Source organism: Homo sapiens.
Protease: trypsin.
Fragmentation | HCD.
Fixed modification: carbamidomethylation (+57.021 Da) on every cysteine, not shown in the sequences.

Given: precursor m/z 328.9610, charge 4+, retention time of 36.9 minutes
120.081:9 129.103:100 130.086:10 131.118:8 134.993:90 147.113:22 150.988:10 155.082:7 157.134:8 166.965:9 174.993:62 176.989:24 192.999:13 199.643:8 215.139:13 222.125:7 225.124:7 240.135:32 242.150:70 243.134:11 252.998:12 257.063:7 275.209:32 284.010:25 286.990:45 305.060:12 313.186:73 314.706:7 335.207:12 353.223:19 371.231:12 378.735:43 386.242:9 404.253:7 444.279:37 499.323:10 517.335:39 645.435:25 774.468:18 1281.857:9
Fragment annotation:
| m/z | ion |
|---|---|
| 147.11 | y1 |
| 275.21 | y2 |
| 404.25 | y3 |
| 517.34 | y4 |
| 645.44 | y5 |
| 774.47 | y6 |
| 444.28 | y7²⁺ |
| 242.15 | b2 |
| 313.19 | b3 |
| 129.10 | y1-H2O |
| 130.09 | y1-NH3 |
| 386.24 | y3-H2O |
| 499.32 | y4-H2O |
| 314.71 | y5-NH3²⁺ |
| 378.74 | y6-H2O²⁺ |
| 225.12 | b2-NH3 |
| 215.14 | int(LE-CO) |
| 243.13 | int(LE) |
| 371.23 | int(LEK) |
Candidate: IQAILEKLEKK (0.99)
Modified residues: none
Chemical formula: C60H109N15O17
Theoretical neutral mass: 1311.8126 Da
Bonds covered: 9 of 10
Species: Homo sapiens
Order not shown by the fragments: I1-Q2